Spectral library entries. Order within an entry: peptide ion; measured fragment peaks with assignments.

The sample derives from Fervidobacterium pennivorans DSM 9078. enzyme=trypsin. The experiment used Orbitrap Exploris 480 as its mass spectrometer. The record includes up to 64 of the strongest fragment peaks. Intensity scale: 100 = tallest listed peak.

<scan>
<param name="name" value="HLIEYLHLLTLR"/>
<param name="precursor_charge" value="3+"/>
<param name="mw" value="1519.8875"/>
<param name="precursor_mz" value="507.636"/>
<mass_to_charge>120.081 127.087 129.102 136.076 138.066 143.118 159.092 171.113 173.055 175.119 178.134 183.148 193.096 197.128 199.181 211.145 215.139 217.134 223.155 226.552 227.175 229.119 242.186 243.134 244.129 245.129 251.150 271.176 272.123 286.154 346.227 358.210 364.235 374.170 376.743 389.250 406.195 453.744 493.277 502.335 535.229 579.337 615.417 628.350 634.296 635.883 656.335 657.347 691.356 729.447 741.436 744.472 747.385 752.476 769.420 804.428 805.332 818.445 865.560 876.414 918.412 1028.625 1157.673 1158.648</mass_to_charge>
<ab>44 27 47 46 10 30 10 14 9 53 12 33 14 11 31 24 12 17 77 100 18 11 13 15 10 25 86 10 10 19 14 18 22 10 50 24 29 28 26 71 38 13 94 16 34 10 42 20 24 37 12 10 13 61 52 15 26 9 22 17 13 22 17 9</ab>
<ion>"" "" "" "imm. Y" "" "" "" "" "" "y1+" "" "" "" "internal LT-H2O" "internal LI-CO" "" "internal LT" "" "a2+" "" "internal LI" "" "" "internal IE" "" "" "b2+" "y2-NH3+" "" "" "b3-H2O+" "" "b3+" "" "y6++" "y3+" "internal IEY" "b7++" "b4+" "y4+" "" "y9++" "y5+" "" "" "y10++" "b5+" "" "" "" "" "" "" "y6+" "b6+" "" "" "" "y7+" "" "" "y8+" "y9+" ""</ion>
</scan>
Assignment confidence: high, 99%

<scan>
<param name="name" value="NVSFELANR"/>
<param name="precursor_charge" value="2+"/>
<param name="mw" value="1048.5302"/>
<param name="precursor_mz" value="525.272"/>
<mass_to_charge>120.081 127.086 129.102 130.086 136.075 141.066 141.102 147.113 155.118 158.092 169.061 169.097 175.119 183.113 185.165 186.089 186.123 187.108 200.139 201.123 202.083 207.113 214.118 226.552 228.134 235.108 242.186 244.092 272.133 275.208 276.171 283.103 283.140 297.094 300.130 309.155 310.120 343.166 360.199 364.151 370.173 379.232 408.224 413.213 455.261 473.284 483.257 490.264 586.285 589.367 602.326 611.349 618.321 660.404 677.326 733.348 749.392 757.456 819.409 832.416 836.425 856.524 945.481 971.555</mass_to_charge>
<ab>19 12 63 9 19 13 21 13 5 36 6 21 15 5 5 26 100 9 26 10 7 10 24 41 14 5 5 5 6 5 5 5 6 5 8 5 13 5 7 6 11 29 5 7 8 17 8 4 8 12 14 7 5 13 5 20 19 49 5 10 96 5 14 6</ab>
<ion>"imm. F" "" "" "" "" "" "" "" "" "y1-NH3+" "" "" "y1+" "" "" "" "a2+" "" "" "" "" "" "b2+" "" "" "" "" "" "y2-NH3+" "" "" "" "b3-H2O+" "" "" "" "" "" "y3+" "internal SFE" "" "" "" "" "" "y4+" "" "" "" "" "y5+" "" "" "" "" "" "y6+" "" "" "" "y7+" "" "" ""</ion>
</scan>
Assignment confidence: high, 99%